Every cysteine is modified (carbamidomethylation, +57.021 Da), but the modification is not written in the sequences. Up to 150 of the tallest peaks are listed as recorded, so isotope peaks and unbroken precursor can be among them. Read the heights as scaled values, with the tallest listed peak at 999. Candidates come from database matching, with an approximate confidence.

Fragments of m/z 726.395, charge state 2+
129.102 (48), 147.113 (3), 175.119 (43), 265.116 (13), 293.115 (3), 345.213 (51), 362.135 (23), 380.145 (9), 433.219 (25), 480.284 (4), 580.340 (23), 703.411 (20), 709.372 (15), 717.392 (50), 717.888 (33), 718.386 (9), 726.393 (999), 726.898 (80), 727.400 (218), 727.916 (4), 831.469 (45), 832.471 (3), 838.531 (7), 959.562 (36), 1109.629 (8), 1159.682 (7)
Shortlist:
#1 EYSIKQNLTTVR - near certain, 99%
Share of listed intensity explained: 79%; Protein: Protein translocase subunit SecD (secD, Q88PL5); Protein positions: 228-239; Protein's organism: Pseudomonas putida; Order taken from the database: E1-Y2, N7-V11
Assignments: y1 at 175.119; a2 at 265.116; b2 at 293.115; b3-18 at 362.135; b3 at 380.145; y8^2 at 480.284; y10^2 at 580.340; y6 at 703.411; parent-18^2 at 717.392; parent-18^2 isotope at 717.888; parent-18^2 2nd isotope at 718.386; parent^2 at 726.393; parent^2 isotope at 726.898; y7 at 831.469; y7 isotope at 832.471; y8 at 959.562; y10 at 1159.682

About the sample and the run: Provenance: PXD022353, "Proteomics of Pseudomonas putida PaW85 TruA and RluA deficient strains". Sample organism: Pseudomonas putida KT2440. The sample: strain: PaW85 (KT2440 isogenic); material: whole cells; genotype: wild type; medium: M9 glucose + casamino acids; time: mid-log phase. The sample was digested using trypsin. Source instrument: LTQ Orbitrap XL.